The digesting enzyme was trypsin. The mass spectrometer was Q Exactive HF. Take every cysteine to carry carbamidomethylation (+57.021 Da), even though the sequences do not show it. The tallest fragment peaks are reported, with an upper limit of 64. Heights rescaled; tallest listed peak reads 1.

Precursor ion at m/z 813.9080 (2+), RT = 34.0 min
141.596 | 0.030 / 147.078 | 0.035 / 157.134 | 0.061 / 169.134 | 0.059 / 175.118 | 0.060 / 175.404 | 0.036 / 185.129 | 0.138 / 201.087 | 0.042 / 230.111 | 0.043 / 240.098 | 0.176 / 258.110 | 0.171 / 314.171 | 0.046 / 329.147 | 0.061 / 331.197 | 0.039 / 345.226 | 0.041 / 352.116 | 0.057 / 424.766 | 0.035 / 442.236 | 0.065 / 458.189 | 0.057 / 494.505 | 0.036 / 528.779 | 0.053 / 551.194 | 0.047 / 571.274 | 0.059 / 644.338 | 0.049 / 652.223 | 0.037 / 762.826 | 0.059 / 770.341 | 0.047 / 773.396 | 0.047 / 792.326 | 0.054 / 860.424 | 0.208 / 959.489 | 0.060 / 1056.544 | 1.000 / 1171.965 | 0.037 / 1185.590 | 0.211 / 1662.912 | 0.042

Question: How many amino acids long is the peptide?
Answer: The peptide is 15 residues long.

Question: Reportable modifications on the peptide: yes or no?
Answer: No, nothing to report.

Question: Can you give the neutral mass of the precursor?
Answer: The neutral mass is 1625.801 Da, from (m/z − 1.00728) × 2.

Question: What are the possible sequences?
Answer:
1. LAEQEPVSENANGLR (confidence 99%)

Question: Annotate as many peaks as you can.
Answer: 157.134: a2 | 175.118: y1 | 185.129: b2 | 201.087: int(AE) | 240.098: int(EQ-H2O) | 258.110: int(EQ) | 314.171: b3 | 329.147: int(AEQ) | 345.226: y3 | 442.236: b4 | 458.189: int(AEQE) | 528.779: y10²⁺ | 571.274: b5 | 644.338: y6 | 773.396: y7 | 860.424: y8 | 959.489: y9 | 1056.544: y10 | 1185.590: y11

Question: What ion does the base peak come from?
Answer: The ion y10 accounts for m/z 1056.544: the last 10 residues (PVSENANGLR), charge 1+.

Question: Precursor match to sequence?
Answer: Error +0.3 ppm vs. calculated m/z 813.9077.